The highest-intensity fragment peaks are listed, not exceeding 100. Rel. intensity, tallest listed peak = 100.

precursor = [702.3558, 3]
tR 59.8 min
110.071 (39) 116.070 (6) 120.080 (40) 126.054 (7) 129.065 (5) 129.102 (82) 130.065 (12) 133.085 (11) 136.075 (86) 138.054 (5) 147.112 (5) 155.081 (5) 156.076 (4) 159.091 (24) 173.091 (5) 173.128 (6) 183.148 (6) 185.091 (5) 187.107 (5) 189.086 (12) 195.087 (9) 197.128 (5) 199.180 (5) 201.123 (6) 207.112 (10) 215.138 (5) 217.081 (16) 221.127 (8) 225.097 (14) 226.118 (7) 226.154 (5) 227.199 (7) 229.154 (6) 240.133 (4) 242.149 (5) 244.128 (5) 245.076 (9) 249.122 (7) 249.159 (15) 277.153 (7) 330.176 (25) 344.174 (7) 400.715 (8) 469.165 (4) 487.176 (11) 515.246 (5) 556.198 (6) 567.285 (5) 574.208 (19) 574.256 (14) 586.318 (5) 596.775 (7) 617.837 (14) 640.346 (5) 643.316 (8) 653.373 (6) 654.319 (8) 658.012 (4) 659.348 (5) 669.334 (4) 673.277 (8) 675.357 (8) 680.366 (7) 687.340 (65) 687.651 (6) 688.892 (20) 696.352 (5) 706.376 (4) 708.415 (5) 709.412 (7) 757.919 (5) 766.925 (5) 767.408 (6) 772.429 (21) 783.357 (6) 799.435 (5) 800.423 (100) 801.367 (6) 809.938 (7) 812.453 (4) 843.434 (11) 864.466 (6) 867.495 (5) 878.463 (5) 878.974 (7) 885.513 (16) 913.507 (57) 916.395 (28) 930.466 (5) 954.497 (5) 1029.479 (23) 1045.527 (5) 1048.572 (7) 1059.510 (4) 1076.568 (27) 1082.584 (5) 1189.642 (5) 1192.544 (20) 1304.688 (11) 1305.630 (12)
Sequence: SDRNTLIIYLDKVSHSED, probability 99%
Modifications: none
Formula: C90H145N25O33
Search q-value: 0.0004
Protein: Complement C3 (C3, P01024)
Position in protein: 1439-1456
Taxon: Homo sapiens
Labelled peaks:
  110.071 imm. H
  136.075 imm. Y
  187.107 VS internal
  189.086 SE-CO internal
  197.128 TL-H2O internal
  215.138 TL internal
  217.081 SE internal
  225.097 SH internal
  244.128 DK internal
  245.076 y2-H2O
  249.159 IY-CO internal
  277.153 IY internal
  344.174 b6^2
  400.715 b7^2
  469.165 y4-H2O
  487.176 y4
  515.246 y9^2
  556.198 y5-H2O
  574.208 y5
  574.256 b5
  596.775 y10^2
  659.348 a6
  669.334 b6-H2O
  673.277 y6
  687.340 b6
  696.352 prec-H2O^3
  772.429 a7
  783.357 y7-H2O
  800.423 b7
  801.367 y7
  809.938 b14^2
  878.463 b15^2
  885.513 a8
  913.507 b8
  916.395 y8
  1029.479 y9
  1048.572 a9
  1076.568 b9
  1192.544 y10
  1304.688 b11
  1305.630 y11

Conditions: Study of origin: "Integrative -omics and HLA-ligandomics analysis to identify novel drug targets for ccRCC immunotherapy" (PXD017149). The sample originates from Homo sapiens. Sample conditions: material: tumor tissue; clinical group: clear cell renal cell carcinoma; extract: HLA class II peptides (Tü39 and L243 immunoprecipitation). Which protease was used? None; the peptides were measured undigested. Instrument: LTQ Orbitrap, HCD.